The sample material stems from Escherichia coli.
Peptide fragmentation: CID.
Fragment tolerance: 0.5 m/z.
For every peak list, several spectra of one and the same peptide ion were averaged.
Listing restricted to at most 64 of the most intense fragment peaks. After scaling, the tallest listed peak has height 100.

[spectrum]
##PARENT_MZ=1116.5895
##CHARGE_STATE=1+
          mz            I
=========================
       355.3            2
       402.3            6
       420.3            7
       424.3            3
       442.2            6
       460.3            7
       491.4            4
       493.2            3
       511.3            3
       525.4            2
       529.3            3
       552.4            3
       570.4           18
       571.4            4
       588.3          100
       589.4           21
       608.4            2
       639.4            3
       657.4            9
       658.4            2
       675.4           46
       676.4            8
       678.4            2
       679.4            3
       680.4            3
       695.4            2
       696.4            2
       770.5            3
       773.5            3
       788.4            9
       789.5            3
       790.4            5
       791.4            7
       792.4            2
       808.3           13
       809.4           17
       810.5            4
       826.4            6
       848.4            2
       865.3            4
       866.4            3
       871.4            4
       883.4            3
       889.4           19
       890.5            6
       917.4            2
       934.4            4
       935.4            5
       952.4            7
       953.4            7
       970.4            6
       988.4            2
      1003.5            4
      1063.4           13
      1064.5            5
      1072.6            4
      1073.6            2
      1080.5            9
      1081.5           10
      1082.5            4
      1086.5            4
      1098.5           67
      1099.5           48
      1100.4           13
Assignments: y6 at 588.3, y7 at 675.4, y8 at 788.4, y9 at 889.4, y6-H2O at 570.4, y7-H2O at 657.4, b8-H2O at 808.3, b8-NH3 at 809.4, p-H2O at 1098.5, y6-H2O 13C at 571.4, y6 13C at 589.4, y7-H2O 13C at 658.4, y7 13C at 676.4, y8 13C at 789.5, b8-NH3 13C at 810.5, y9 13C at 890.5
Leading candidate: LNTLSPAEGSK, 0.99
Modified residues: none; Chemical formula: C47H81N13O18; Intensity explained: 58%; Protein: Large ribosomal subunit protein uL15 (rplO, P02413); Residues the ladder does not order: L1-N2, P6-K11